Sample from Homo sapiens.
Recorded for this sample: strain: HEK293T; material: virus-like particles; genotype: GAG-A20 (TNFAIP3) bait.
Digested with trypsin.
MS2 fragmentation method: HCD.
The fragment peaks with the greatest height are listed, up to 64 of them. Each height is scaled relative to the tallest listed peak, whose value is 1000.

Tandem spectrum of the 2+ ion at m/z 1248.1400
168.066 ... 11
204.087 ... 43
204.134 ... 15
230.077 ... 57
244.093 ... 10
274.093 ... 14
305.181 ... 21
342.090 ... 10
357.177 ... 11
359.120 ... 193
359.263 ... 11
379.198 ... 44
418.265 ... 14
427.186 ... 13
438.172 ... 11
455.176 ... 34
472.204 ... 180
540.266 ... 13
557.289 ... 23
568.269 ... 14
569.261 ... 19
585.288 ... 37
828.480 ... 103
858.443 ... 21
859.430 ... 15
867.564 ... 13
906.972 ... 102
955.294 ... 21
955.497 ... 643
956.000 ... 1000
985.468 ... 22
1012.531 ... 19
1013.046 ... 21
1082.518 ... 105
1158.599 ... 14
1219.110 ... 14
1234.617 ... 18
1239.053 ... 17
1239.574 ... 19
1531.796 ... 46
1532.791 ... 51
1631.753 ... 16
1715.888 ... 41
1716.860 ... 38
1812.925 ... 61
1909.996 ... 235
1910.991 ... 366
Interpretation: DNELLPPPSPSLGSFDPLAELTGK as its M+1 isotope
Confidence in the match: high
Modifications: none | Chemical formula: C112H176N26O38 | Residues whose order the peaks leave open: D1-N2, P8-S9, P10-D16, P17-E20, G23-K24
Assigned peaks: 204.134 is y_2, 230.077 is b_2, 244.093 is int(NE), 305.181 is y_3, 342.090 is b_3-NH3, 357.177 is int(NEL), 359.120 is b_3, 379.198 is int(PPPS), 418.265 is y_4, 455.176 is b_4-NH3, 472.204 is b_4, 557.289 is a_5, 585.288 is b_5, 828.480 is y_8, 858.443 is y_17^2, 906.972 is y_18^2, 955.497 is y_19^2, 956.000 is y_19^2 13C, 1531.796 is y_15, 1532.791 is y_15 13C, 1715.888 is y_17, 1812.925 is y_18, 1909.996 is y_19, 1910.991 is y_19 13C